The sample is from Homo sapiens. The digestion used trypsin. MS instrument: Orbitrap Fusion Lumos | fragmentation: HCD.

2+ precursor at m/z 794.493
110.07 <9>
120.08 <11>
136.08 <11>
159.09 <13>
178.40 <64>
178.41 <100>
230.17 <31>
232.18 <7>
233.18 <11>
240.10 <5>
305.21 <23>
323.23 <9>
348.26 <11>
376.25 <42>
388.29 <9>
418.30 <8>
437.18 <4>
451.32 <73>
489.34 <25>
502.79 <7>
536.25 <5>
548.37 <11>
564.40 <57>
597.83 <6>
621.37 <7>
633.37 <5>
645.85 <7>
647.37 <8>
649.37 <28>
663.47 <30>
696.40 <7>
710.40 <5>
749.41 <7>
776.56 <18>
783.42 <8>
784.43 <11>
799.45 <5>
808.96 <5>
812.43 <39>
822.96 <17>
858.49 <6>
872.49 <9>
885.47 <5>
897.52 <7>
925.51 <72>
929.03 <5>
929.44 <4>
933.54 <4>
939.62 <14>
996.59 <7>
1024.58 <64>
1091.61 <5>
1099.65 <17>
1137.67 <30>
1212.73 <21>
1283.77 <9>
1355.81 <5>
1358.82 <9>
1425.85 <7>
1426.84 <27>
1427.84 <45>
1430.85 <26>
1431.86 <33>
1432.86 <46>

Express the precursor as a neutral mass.
1586.971 Da, calculated as (m/z − 1.00728) × 2.

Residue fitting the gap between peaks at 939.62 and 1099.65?
Peak-to-peak difference 160.03; matches cysteine (C) with carbamidomethylation, residue mass 160.03.

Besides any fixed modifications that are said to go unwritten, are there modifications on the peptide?
Yes. The peptide carries the following: a TMTpro tag on the N-terminus, carbamidomethylation on C3 and a TMTpro tag on K8.

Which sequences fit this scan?
[+304.2071]-ALC[+57.0215]YLVLK[+304.2071]
Confidence: 99%
Also possible: -

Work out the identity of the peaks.
136.08  immonium Y
305.21  cleaved tag
348.26  a1
376.25  b1
437.18  internal LC[+57.0215]Y
451.32  y1
489.34  b2
536.25  internal C[+57.0215]YLV
564.40  y2
621.37  a3
649.37  b3
663.47  y3
776.56  y4
784.43  a4
812.43  b4
897.52  a5
925.51  b5
939.62  y5
996.59  a6
1024.58  b6
1099.65  y6
1137.67  b7
1212.73  y7